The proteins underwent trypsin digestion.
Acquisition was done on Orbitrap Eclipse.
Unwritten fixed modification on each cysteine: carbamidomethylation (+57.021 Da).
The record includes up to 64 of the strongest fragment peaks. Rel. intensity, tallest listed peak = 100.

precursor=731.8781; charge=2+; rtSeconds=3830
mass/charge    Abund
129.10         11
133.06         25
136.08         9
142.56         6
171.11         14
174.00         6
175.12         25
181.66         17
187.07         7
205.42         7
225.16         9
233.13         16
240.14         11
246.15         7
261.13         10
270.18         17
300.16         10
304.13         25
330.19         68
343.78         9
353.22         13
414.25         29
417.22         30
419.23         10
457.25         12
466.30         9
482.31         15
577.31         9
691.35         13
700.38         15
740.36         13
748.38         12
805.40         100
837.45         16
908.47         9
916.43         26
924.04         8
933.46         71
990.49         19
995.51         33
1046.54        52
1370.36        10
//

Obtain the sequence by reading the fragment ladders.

The precursor is at m/z 731.8781, its charge is 2+, and its neutral mass is 1461.742 Da.

Beginning at water plus a proton (19.018), read the y ions from the C-terminus:
y1 175.12: +156.10 = R
y2 246.15: +71.03 = A
y4 414.25: +168.10 = a gap that fits A + P (order open)
y5 577.31: +163.06 = Y
y ion 691.35: +114.04 = a gap consistent with N, or G + G
y ion 748.38: +57.03 = G
y ion 805.40: +57.02 = G
y ion 933.46: +128.06 = Q
y ion 1046.54: +113.08 = L/I
Gap between the last y ion and the whole peptide (MH+): 416.21 = a gap, left open

From a start of one proton (1.007), the b ions read from the N-terminal end:
b2 171.11: +170.10 = a gap that fits A + V, or G + L/I (order open)
b3 270.18: +99.07 = V
b4 417.22: +147.04 = M(+15.99)

Putting the steps together: <170.10>VM(+15.99)LQGG<114.04>Y<168.10>AR. This is not a full sequence. Read L as L or I.

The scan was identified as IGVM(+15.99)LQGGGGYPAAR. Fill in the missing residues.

The gap of 170.10 is IG, calculated 170.106.
The gap of 114.04 is GG, calculated 114.043.
The gap of 168.10 is PA, calculated 168.090.
The peptide's calculated mass is 1461.740 Da.

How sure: 0.99
Peak assignments:
mz,ion
805.40,y9
933.46,y10
1046.54,y11
417.22,b4
414.25,y4
916.43,y10-NH3
304.13,int. GVM(+15.99)
175.12,y1
270.18,b3
233.13,int. M(+15.99)L-CO
171.11,b2
691.35,y7
748.38,y8
240.14,int. PAA
261.13,int. M(+15.99)L
577.31,y5
466.30,b5-CH4SO
136.08,immonium Y
246.15,y2